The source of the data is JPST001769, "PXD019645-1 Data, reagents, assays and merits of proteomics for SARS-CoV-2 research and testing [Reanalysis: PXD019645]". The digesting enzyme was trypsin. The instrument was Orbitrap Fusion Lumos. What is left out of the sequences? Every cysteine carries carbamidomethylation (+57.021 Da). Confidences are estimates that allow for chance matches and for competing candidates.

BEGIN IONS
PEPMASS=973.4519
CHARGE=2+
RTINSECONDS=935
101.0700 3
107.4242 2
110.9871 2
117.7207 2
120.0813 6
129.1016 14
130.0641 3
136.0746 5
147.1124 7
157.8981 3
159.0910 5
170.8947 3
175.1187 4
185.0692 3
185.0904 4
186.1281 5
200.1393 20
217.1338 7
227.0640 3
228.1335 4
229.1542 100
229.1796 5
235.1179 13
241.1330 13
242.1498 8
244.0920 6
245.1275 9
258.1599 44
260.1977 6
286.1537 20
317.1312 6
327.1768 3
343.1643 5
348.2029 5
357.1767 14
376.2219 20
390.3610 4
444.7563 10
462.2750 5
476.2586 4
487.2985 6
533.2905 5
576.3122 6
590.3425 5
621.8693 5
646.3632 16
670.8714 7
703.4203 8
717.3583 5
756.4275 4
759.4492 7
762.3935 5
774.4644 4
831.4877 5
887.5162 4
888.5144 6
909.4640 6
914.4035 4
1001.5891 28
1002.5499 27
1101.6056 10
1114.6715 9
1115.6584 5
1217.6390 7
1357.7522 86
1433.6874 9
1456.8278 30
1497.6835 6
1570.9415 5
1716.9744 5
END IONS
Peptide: WVYPSEQM(ox)FWNAMLK
P(correct): 0.99
Molecular formula: C92H128N20O23S2; Calculated mass: 1944.8903 Da; Measured neutral mass: 1944.889 Da; Residues the ladder does not order: W1-V2, P4-M8, A12-M13
Assignments:
- 101.0700: immonium Q
- 120.0813: immonium F
- 129.1016: y1-H2O
- 136.0746: immonium Y
- 147.1124: y1
- 159.0910: immonium W
- 258.1599: a2
- 260.1977: y2
- 286.1537: b2
- 462.2750: y4
- 576.3122: y5
- 762.3935: y6
- 909.4640: y7
- 1433.6874: y12-CH4SO
- 1497.6835: y12